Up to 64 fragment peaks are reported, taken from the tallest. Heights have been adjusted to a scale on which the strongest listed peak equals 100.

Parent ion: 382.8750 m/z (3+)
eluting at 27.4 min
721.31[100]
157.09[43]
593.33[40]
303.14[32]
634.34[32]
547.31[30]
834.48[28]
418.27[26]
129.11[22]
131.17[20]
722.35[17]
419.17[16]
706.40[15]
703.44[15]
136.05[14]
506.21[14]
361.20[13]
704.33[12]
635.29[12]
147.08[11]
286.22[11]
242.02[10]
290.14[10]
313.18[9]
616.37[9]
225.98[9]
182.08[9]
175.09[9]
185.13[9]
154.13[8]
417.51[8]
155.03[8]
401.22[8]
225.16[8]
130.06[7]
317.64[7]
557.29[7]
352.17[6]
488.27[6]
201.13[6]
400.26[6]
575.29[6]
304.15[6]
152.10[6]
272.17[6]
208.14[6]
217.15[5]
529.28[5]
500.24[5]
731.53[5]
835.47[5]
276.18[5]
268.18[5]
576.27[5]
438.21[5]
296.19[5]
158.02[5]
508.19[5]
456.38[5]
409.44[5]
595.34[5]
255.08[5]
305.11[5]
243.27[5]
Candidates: {"LQALSSEDRK": 0.99}
Modified residues: none
Formula: C47H83N15O18
Theoretical neutral mass: 1145.6041 Da
Mass error: -0.8 ppm
Cleavages seen: 8 of 9
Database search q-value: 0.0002
Order not fixed by the main ion series: L1-Q2
Explained peaks:
y1 +K: 147.08
y2 +R: 303.14
y2++: 152.10
y3 +D: 418.27
y4 +E: 547.31
y5 +S: 634.34
y5++: 317.64
y6 +S: 721.31
y6++: 361.20
y7 +L: 834.48
b2 +LQ: 242.02
b3 +A: 313.18
b3++: 157.09
y1-H2O: 129.11
y2-NH3: 286.22
y3-H2O: 400.26
y3-NH3: 401.22
y4-H2O: 529.28
b2-NH3: 225.16
b3-NH3: 296.19
y5 iso1: 635.29
y6 iso1: 722.35
y7 iso1: 835.47

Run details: Sample source (organism): Arabidopsis thaliana. Enzymatic digestion was performed using trypsin. Analysis was carried out on Orbitrap Fusion. Fragments were measured at unit resolution, so match them within 0.5 m/z.